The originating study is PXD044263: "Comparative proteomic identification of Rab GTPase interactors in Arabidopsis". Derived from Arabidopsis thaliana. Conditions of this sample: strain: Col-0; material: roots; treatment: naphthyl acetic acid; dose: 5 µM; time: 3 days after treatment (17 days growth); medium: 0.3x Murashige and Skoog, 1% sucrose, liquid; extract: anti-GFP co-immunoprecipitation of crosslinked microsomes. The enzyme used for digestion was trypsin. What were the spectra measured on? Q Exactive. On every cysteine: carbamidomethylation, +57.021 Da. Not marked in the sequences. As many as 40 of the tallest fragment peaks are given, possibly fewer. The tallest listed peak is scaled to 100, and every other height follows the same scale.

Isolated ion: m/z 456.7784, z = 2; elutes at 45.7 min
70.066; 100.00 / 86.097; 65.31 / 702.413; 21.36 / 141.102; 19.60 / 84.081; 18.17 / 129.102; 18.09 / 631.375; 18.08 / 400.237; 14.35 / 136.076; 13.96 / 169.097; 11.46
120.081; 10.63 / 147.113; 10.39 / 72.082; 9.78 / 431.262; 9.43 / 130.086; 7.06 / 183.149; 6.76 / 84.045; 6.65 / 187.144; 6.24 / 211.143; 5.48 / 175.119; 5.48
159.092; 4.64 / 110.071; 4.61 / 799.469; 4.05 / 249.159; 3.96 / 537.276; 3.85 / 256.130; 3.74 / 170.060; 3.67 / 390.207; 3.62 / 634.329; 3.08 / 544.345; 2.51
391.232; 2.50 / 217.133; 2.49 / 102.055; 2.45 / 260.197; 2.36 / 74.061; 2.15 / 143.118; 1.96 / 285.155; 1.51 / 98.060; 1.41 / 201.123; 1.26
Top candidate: LPASIGNLK
Estimated confidence: 99%
Modified residues: none; Elemental formula: C41H73N11O12; Theoretical neutral mass: 911.5440 Da; Precursor mass error: -1.9 ppm; Share of listed intensity explained: 79%; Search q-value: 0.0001; Residues the ladder does not order: G6-N7
Peak labels: 70.066 imm(P), 86.097 imm(L/I), 702.413 y7, 141.102 int(PA-CO), 84.081 imm(K-NH3), 129.102 y1-H2O, 631.375 y6, 400.237 y8(2+), 169.097 int(PA), 147.113 y1, 431.262 y4, 130.086 y1-NH3, 183.149 a2, 211.143 b2, 799.469 y8, 256.130 int(PAS), 544.345 y5, 391.232 y8-H2O(2+), 260.197 y2, 285.155 int(IGN), 201.123 int(SI)